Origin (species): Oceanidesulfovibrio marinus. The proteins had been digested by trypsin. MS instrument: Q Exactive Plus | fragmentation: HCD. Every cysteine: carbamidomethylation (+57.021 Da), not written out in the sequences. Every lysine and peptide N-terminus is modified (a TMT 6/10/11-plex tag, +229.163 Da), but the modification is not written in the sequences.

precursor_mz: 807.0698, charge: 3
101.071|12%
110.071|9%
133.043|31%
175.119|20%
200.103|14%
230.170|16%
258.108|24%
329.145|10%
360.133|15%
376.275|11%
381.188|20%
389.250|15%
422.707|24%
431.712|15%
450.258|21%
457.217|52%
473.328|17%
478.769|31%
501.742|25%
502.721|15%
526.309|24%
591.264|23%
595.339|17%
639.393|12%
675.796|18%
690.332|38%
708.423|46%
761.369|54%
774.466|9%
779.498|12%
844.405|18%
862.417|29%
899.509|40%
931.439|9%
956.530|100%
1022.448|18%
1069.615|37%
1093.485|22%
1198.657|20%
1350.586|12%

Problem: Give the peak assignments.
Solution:
175.119 → y1 +R
389.250 → y3 +TL
526.309 → y4 +H
639.393 → y5 +L
899.509 → y7 +PY
450.258 → y7^2
956.530 → y8 +G
478.769 → y8^2
1069.615 → y9 +I
1198.657 → y10 +E
591.264 → b3 +MDD
690.332 → b4 +V
761.369 → b5 +A
862.417 → b6 +T
1022.448 → b7 +C
1093.485 → b8 +A
1350.586 → b10 +QE
844.405 → b6-H2O
200.103 → int. AQ
258.108 → int. QE
329.145 → int. AQE
360.133 → int. CAQ
101.071 → imm. Q
110.071 → imm. H
133.043 → imm. C(cam)
230.170 → tag ion

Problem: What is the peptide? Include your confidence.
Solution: MDDVATCAQEIGPYLHTLR (99%)